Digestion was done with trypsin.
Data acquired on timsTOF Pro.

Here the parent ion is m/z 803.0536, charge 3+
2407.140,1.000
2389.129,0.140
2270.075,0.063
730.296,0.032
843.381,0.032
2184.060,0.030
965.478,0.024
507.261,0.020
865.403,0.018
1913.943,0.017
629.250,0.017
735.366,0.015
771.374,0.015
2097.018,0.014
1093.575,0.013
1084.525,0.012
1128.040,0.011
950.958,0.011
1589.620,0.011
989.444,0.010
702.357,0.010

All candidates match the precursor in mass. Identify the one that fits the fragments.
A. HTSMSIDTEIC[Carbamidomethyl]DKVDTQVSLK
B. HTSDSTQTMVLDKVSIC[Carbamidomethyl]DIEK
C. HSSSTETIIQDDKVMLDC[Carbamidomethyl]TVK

C, i.e. HSSSTETIIQDDKVMLDC[Carbamidomethyl]TVK. b and y ions matched in the spectrum: 1 for A, 2 for B and 11 for C.

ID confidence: 99%
Assignments:
y4: 507.261
y6: 735.366
y8: 965.478
y9: 1093.575
y20: 2270.075
b6: 629.250
b7: 730.296
b8: 843.381
b10: 1084.525
b14++: 771.374
b17++: 950.958
prec: 2407.140